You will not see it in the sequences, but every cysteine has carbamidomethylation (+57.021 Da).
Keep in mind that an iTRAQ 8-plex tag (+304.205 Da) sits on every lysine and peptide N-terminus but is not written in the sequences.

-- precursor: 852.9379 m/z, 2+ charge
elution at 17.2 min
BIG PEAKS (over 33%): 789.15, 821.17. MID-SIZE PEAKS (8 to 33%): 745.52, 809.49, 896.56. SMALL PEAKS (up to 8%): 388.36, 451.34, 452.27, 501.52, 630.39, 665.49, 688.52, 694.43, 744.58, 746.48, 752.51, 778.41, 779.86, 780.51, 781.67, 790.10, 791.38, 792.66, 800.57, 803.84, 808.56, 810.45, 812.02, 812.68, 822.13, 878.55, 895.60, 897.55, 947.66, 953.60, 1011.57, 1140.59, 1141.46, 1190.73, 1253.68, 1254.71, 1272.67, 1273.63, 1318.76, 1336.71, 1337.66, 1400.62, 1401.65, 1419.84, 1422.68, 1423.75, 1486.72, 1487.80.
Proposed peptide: M(ox)IEDSGPGM(ox)K 90%
Modified residues: oxidation on M1 and oxidation on M9; Calculated monoisotopic mass: 1703.8684 Da; Share of listed intensity explained: 18%; Cleavages seen: 6 of 9; Residues the ladder does not order: S5-G6, P7-M9
Peak labels:
| m/z | ion |
|---|---|
| 451.34 | y1 |
| 452.27 | b1 |
| 694.43 | b3 |
| 752.51 | y4 |
| 809.49 | b4 or y5 |
| 896.56 | y6 |
| 897.55 | y6 isotope |
| 953.60 | b6 |
| 1011.57 | y7 |
| 1140.59 | y8 |
| 1141.46 | y8 isotope |
| 1253.68 | y9 |

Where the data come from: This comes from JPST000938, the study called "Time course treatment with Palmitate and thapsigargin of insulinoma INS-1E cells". The sample originates from Rattus rattus. Sample conditions: material: INS-1E insulinoma cells; strain: INS-1E. The protease here was trypsin. How were the spectra acquired? On LTQ Orbitrap Velos, using CID. Fragments were measured at unit resolution, so match them within 0.5 m/z.